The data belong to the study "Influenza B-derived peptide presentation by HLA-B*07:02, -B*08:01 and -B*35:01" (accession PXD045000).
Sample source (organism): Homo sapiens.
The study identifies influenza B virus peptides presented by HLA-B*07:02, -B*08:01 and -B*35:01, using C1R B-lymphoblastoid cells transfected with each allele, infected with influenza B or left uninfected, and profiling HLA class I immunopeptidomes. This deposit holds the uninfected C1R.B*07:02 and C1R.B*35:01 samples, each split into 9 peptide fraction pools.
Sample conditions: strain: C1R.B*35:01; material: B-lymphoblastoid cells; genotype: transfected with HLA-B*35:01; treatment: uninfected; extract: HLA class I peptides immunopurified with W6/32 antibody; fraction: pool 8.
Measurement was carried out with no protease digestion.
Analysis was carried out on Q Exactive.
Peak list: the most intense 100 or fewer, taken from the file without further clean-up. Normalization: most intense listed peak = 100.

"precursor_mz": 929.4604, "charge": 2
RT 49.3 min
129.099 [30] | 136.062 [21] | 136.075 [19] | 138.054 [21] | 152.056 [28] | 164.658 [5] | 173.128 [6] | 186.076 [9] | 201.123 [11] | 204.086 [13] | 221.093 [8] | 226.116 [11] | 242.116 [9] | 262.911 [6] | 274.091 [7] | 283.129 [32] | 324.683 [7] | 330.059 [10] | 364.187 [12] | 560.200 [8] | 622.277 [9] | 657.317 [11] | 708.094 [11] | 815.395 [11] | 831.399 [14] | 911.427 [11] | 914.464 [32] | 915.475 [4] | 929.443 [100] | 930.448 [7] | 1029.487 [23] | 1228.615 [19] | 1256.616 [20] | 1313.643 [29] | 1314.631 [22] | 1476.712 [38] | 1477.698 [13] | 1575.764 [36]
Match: SRSELNQVDQVGYVTY - strong, 90%
Modified residues: none; Molecular formula: C80H124N22O29; Bonds covered: 7 of 15; Observed mass: 1856.906 Da
Ion assignments: 929.44 (prec^2), 1476.71 (b13), 1575.76 (b14), 283.13 (y2), 914.46 (b8), 1313.64 (b12), 1029.49 (b9), 1256.62 (b11), 1228.62 (a11), 136.08 (Y immonium), 364.19 (y3-H2O), 201.12 (internal VT), 657.32 (b12^2), 815.40 (b7), 173.13 (internal VT-CO)